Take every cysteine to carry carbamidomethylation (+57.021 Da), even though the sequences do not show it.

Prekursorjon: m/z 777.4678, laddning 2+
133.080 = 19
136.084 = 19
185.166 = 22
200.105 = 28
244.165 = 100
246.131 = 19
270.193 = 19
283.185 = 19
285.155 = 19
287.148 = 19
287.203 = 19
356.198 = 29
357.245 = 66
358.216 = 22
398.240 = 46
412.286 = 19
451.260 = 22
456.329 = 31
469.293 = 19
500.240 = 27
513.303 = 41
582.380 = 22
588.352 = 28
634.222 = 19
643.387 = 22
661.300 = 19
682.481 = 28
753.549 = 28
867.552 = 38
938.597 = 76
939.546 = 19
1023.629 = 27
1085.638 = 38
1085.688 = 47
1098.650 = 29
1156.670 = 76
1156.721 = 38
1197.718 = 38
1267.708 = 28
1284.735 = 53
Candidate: LGVQAFANALLVIPK, 99%
Mods: none | Chemical formula: C74H124N18O18 | Precursor error: -8.4 ppm | Bond coverage: 10 of 14 | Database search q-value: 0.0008 | Precursor neutral mass: 1552.921 Da | Stretches of unproven order: L1-V3, P14-K15
Peak labels: y_2 +PK 244.165 | y_3 +I 357.245 | y_4 +V 456.329 | y_6 +LL 682.481 | y_7 +A 753.549 | y_8 +N 867.552 | y_9 +A 938.597 | y_10 +F 1085.688 | y_11 +A 1156.721 | y_12 +Q 1284.735 | b_4 398.240 | b_5 +A 469.293 | b_11 1098.650 | b_12 +V 1197.718 | y_12-NH3 1267.708 | b_5-H2O 451.260 | internal QA 200.105 | internal GVQ 285.155 | internal GVQA 356.198

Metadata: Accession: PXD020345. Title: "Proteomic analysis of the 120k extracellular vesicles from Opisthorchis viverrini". The specimen is from Opisthorchis viverrini. Sample conditions: material: 120k extracellular vesicles from adult worm excretory/secretory products; medium: RPMI 1640 with 1% glucose; extract: intravesicular cargo proteins (sonication release); fraction: gel slice 5. Enzyme: trypsin. Source instrument: TripleTOF 6600.